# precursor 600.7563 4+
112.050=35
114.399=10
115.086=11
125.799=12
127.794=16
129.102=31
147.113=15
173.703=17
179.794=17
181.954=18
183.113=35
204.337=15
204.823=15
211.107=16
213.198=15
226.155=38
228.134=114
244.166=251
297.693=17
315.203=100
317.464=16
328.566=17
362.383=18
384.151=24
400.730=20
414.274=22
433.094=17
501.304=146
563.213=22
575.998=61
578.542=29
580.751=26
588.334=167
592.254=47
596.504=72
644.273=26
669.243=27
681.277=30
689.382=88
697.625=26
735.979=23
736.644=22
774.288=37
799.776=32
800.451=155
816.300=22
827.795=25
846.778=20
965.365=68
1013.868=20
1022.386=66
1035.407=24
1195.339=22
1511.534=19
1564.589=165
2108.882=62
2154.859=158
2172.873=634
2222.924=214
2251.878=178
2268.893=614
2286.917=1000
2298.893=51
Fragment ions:
147.113  y1 +K
244.166  y2 +P
315.203  y3 +A
414.274  y4 +V
501.304  y5 +S
588.334  y6 +S
689.382  y7 +T
2172.873  y19
2286.917  y20 +N
228.134  b2 +IN
965.365  b8
1564.589  b13
129.102  y1-H2O
226.155  y2-H2O
2108.882  y19-CH4SO
2154.859  y19-H2O
2222.924  y20-CH4SO
2268.893  y20-H2O
211.107  b2-NH3
596.504  precursor-NH3++++
Top hit: INNEDLNNNNQENM[Oxidation]TSSVAPK, carrying a calcium ion in place of two protons (+37.947 Da) at an undetermined site (0.90)

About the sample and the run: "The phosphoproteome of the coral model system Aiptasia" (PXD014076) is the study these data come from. The material is from Exaiptasia diaphana. Sample details: material: whole anemones; extract: TiO2 phosphopeptide enrichment after high pH fractionation. Protein digestion was performed with trypsin. These are deconvoluted peaks, so an ion of higher charge, the precursor included, can appear at its 1+ m/z.